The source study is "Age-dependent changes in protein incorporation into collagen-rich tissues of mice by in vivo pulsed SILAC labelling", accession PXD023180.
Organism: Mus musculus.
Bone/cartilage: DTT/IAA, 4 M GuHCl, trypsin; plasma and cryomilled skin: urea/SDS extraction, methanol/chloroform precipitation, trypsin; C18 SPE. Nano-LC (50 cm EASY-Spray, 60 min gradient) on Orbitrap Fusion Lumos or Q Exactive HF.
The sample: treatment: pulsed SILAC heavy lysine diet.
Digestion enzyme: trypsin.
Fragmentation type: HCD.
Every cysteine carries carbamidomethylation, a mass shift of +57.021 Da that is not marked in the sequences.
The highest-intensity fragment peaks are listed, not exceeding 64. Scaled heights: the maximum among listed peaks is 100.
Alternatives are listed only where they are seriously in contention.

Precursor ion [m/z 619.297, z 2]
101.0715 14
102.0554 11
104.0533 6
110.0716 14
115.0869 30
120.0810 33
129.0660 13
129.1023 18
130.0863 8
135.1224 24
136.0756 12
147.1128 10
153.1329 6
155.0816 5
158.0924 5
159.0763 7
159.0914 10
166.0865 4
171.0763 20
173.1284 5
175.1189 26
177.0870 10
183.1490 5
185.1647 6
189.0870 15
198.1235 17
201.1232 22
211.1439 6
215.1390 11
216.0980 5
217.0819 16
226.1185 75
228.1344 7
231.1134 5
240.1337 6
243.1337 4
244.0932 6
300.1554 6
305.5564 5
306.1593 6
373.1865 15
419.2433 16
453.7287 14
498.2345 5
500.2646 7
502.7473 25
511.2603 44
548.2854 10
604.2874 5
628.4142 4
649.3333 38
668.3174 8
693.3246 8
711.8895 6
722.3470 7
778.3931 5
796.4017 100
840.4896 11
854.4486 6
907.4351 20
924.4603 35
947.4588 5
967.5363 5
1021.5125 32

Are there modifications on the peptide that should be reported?
No.

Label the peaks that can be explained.
175.1189  y1 +R
306.1593  y2 +M
419.2433  y3 +L
548.2854  y4 +E
649.3333  y5 +T
796.4017  y6 +F
924.4603  y7 +Q
1021.5125  y8 +P
511.2603  y8 2+
217.0819  b2 +TD
158.0924  y1-NH3
778.3931  y6-H2O
907.4351  y7-NH3
453.7287  y7-H2O 2+
502.7473  y8-NH3 2+
189.0870  a2
198.1235  internal PQ-CO
215.1390  internal EL-CO
226.1185  internal PQ
243.1337  internal EL
373.1865  internal PQF
101.0715  immonium Q
102.0554  immonium E
104.0533  immonium M
120.0810  immonium F

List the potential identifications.
TDPQFTELMR, probability 99%

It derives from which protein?
Citrate synthase, mitochondrial (Cs, Q9CZU6), residues 247 to 256; it is shared, with other genes numbering 1.

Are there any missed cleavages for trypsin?
No site was missed.